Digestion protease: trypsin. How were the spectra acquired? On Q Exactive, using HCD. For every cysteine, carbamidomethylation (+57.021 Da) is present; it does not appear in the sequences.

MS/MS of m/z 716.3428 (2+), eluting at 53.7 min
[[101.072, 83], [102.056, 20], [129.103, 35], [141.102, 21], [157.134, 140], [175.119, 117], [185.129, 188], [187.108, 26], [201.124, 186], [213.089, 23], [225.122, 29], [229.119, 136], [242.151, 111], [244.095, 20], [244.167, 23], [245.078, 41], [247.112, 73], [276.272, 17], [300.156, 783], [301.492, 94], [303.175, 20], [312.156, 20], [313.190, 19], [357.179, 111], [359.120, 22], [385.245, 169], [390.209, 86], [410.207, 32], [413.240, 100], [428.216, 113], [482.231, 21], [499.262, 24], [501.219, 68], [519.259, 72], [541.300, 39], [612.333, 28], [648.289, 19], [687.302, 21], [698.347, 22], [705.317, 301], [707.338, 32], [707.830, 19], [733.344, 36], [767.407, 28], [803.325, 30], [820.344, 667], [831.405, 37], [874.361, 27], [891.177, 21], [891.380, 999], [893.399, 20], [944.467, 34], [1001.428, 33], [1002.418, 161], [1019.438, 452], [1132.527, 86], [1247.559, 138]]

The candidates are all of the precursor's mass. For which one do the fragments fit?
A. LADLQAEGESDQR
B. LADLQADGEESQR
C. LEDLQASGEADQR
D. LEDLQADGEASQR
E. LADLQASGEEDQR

Select B (LADLQADGEESQR). A count of matched b and y ions gives 12 for A, 16 for B, 2 for C, 3 for D and 12 for E.

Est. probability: 99%
Annotation: y(1) at 175.119, y(2) at 303.175, y(3) at 390.209, y(4) at 519.259, y(5) at 648.289, y(6) at 705.317, y(7) at 820.344, y(8) at 891.380, y(9) at 1019.438, y(10) at 1132.527, y(11) at 1247.559, b(2) at 185.129, b(3) at 300.156, b(4) at 413.240, b(5) at 541.300, b(6) at 612.333, y(6)-H2O at 687.302, y(7)-NH3 at 803.325, y(8)-NH3 at 874.361, y(9)-H2O at 1001.428, y(9)-NH3 at 1002.418, y(9)-H2O^2+ at 501.219, a(2) at 157.134, a(4) at 385.245, precursor-H2O^2+ at 707.338, precursor-NH3^2+ at 707.830, int DL-CO at 201.124, int DL at 229.119, int LQ at 242.151, int ADG at 244.095, int LQA at 313.190, int DLQ at 357.179, int ADLQ at 428.216, imm. Q at 101.072, imm. E at 102.056